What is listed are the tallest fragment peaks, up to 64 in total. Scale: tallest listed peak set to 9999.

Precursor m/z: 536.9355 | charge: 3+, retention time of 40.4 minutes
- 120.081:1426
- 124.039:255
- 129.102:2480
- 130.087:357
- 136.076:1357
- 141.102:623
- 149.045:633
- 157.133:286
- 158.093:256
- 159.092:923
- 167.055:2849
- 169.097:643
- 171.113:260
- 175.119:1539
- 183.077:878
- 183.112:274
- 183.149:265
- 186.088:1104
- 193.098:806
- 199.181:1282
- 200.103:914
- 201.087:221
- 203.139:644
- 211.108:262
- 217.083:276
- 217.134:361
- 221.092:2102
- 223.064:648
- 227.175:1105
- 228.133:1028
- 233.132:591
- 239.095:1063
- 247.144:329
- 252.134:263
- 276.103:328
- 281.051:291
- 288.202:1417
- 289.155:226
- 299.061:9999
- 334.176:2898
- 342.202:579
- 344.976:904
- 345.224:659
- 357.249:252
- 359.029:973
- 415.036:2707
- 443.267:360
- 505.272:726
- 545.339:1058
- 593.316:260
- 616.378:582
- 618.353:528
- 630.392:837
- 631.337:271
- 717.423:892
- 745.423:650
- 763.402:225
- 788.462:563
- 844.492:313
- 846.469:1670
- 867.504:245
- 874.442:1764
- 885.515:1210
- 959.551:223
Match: GMM(ox)QLM(ox)PATASLVAR
P(correct): 35%
Alternatives: GM(ox)M(ox)QLMPATASLVAR, 30%; GM(ox)MQLM(ox)PATASLVAR, 25%
The doubt is over which residue is modified.
Protein match: Soluble lytic murein transglycosylase SdpA (sdpA, A0A0H3C7P1); Position in protein: 554-568
Peak labels, taking the likeliest candidate: 158.093 -> y1-NH3 | 175.119 -> y1 | 345.224 -> y3 | 545.339 -> y5 | 616.378 -> y6 | 717.423 -> y7 | 788.462 -> y8 | 867.504 -> y9-H2O | 885.515 -> y9

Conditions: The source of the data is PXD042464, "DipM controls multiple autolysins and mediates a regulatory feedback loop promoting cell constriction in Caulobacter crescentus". This sample is of Caulobacter vibrioides origin. Sample details: strain: NA1000 derivative; material: cells; extract: anti-FLAG co-immunoprecipitation after formaldehyde crosslinking. Digestion enzyme: trypsin. Instrument and fragmentation method: Q Exactive Plus, HCD.